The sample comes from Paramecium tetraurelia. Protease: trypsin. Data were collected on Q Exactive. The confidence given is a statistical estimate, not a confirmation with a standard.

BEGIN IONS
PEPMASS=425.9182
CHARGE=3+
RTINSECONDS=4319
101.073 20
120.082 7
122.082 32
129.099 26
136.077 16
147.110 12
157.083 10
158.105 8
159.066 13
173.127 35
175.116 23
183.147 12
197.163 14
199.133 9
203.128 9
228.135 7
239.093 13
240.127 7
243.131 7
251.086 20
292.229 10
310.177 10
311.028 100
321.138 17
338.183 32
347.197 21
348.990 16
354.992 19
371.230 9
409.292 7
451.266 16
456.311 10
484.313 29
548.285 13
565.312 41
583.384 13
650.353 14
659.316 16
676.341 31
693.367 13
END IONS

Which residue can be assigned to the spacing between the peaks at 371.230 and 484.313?
Here the gap is 113.083, a match for leucine or isoleucine (L/I) with its residue mass of 113.084.

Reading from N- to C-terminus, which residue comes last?
R, that is, arginine.

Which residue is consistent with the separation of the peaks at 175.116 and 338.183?
It works out to 163.067, which fits tyrosine (Y) (residue mass 163.063).

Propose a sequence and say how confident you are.
KIELVQNLYR - very high

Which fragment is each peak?
136.077: imm Y | 175.116: y1 | 338.183: y2 | 371.230: b3 | 451.266: y3 | 484.313: b4 | 548.285: y4-NH3 | 565.312: y4 | 583.384: b5 | 676.341: y5-NH3 | 693.367: y5